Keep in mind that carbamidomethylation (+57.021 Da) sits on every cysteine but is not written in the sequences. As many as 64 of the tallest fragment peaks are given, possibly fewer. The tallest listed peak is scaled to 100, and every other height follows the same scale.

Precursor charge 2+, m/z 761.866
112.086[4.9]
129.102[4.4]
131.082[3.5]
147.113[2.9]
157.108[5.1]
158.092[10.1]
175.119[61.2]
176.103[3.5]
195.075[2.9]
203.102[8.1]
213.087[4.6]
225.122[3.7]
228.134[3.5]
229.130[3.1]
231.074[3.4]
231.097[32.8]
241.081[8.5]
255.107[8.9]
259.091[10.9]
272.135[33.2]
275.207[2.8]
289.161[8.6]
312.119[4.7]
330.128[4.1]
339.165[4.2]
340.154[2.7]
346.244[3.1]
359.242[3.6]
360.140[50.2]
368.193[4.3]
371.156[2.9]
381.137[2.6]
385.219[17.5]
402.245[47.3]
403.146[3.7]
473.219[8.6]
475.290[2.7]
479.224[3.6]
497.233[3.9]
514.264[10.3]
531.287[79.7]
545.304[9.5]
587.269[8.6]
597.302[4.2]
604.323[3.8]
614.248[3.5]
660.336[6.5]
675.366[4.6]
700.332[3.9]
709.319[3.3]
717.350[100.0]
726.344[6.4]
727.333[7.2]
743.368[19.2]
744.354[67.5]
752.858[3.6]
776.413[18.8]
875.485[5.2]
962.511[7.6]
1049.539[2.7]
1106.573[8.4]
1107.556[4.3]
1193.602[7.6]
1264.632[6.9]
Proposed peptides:
1. EEASGSSVTAEEAKK (0.99)
Modified residues: none
Chemical formula: C61H103N17O28
Calculated monoisotopic mass: 1521.7158 Da
Share of listed intensity explained: 19%
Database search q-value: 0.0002
Measured neutral mass: 1521.717 Da
Residues whose order the peaks leave open: none
Interpreted peaks:
112.086[4.9] unassigned
129.102[4.4] y1-H2O
131.082[3.5] unassigned
147.113[2.9] y1
157.108[5.1] unassigned
158.092[10.1] unassigned
175.119[61.2] unassigned
176.103[3.5] unassigned
195.075[2.9] unassigned
203.102[8.1] unassigned
213.087[4.6] unassigned
225.122[3.7] unassigned
228.134[3.5] unassigned
229.130[3.1] unassigned
231.074[3.4] unassigned
231.097[32.8] a2
241.081[8.5] b2-H2O
255.107[8.9] unassigned
259.091[10.9] b2
272.135[33.2] unassigned
275.207[2.8] y2
289.161[8.6] unassigned
312.119[4.7] b3-H2O
330.128[4.1] b3
339.165[4.2] unassigned
340.154[2.7] unassigned
346.244[3.1] y3
359.242[3.6] unassigned
360.140[50.2] unassigned
368.193[4.3] unassigned
371.156[2.9] unassigned
381.137[2.6] unassigned
385.219[17.5] unassigned
402.245[47.3] unassigned
403.146[3.7] unassigned
473.219[8.6] unassigned
475.290[2.7] y4
479.224[3.6] unassigned
497.233[3.9] unassigned
514.264[10.3] unassigned
531.287[79.7] unassigned
545.304[9.5] unassigned
587.269[8.6] unassigned
597.302[4.2] y12^2
604.323[3.8] y5
614.248[3.5] unassigned
660.336[6.5] unassigned
675.366[4.6] y6
700.332[3.9] unassigned
709.319[3.3] unassigned
717.350[100.0] unassigned
726.344[6.4] unassigned
727.333[7.2] unassigned
743.368[19.2] unassigned
744.354[67.5] unassigned
752.858[3.6] parent-H2O^2
776.413[18.8] y7
875.485[5.2] y8
962.511[7.6] y9
1049.539[2.7] y10
1106.573[8.4] y11
1107.556[4.3] unassigned
1193.602[7.6] y12
1264.632[6.9] y13

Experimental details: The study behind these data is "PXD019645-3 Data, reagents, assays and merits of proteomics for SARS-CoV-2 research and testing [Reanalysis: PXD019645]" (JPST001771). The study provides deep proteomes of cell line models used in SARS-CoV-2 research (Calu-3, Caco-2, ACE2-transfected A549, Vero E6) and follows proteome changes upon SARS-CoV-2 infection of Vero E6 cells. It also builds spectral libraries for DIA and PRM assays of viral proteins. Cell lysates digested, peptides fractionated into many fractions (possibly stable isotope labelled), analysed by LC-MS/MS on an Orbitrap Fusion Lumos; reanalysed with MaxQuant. Conditions of this sample: material: cells. Enzyme used for proteolysis: trypsin. The mass spectrometer used for acquisition was Orbitrap Fusion Lumos.